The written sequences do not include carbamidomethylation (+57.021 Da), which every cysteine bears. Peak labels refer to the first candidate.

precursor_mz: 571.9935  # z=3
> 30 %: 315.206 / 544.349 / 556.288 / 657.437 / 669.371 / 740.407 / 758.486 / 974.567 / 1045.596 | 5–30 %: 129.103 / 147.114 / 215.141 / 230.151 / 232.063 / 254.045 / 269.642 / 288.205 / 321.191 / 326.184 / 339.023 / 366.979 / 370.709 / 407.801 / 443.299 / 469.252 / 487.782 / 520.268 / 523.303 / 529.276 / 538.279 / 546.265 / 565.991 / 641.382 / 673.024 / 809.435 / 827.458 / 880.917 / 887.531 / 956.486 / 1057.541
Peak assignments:
147.11 → y1 +K
315.21 → y3 +PA
443.30 → y4 +K
544.35 → y5 +T
657.44 → y6 +L
758.49 → y7 +T
887.53 → y8 +E
974.57 → y9 +S
487.78 → y9^2+
1045.60 → y10 +A
523.30 → y10^2+
469.25 → b4
556.29 → b5 +S
669.37 → b6 +I
740.41 → b7 +A
370.71 → b7^2+
956.49 → b9 +SE
1057.54 → b10 +T
529.28 → b10^2+
129.10 → y1-H2O
538.28 → b5-H2O
269.64 → b5-H2O^2+
326.18 → b6-H2O^2+
809.44 → b8-H2O
520.27 → b10-H2O^2+
641.38 → a6
565.99 → precursor-H2O^3+
215.14 → internal-TL
230.15 → internal-TK
Best candidate: RPSQSIASETLTKPAK - 0.99
Explained intensity: 85%
Bond coverage: 11 of 15
Observed mass: 1712.959 Da

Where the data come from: Sample origin: Homo sapiens. MS2 fragmentation method: HCD.